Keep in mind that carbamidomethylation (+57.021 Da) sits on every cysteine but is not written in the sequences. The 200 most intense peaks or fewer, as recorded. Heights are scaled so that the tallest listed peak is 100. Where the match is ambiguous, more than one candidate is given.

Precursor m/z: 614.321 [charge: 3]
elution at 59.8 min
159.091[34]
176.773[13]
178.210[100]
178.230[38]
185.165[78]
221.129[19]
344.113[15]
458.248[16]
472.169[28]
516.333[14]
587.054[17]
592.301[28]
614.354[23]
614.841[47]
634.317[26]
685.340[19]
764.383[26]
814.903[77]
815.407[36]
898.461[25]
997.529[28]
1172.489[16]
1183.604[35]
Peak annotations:
ion	m/z
y7	898.461
y8	997.529
y9	1183.604
y9 2+	592.301
y10 2+	685.340
y12 2+	764.383
y13 2+	814.903
a2	185.165
W immonium	159.091
y13 2+ M+1	815.407
Potential peptides:
1) VITSAWWVYHHQVSK | 0.90
Elemental formula: C88H125N23O21; Theoretical neutral mass: 1839.9420 Da; Protein: Ribosome quality control complex subunit NEMF (NEMF, O60524); Protein's organism: Homo sapiens; Stretches of unproven order: V1-I2, S4-A5, Y9-K15

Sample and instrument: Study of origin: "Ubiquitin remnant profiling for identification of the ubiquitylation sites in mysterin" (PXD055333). The sample was taken from Homo sapiens. The sample: strain: HEK293T; material: cells; genotype: mysterin RZ finger mutant (H4509A) overexpression; extract: K-ε-GG ubiquitin remnant peptide enrichment. Peptides were produced with trypsin as the protease. The instrument was Orbitrap Fusion Lumos, and the fragmentation method was HCD.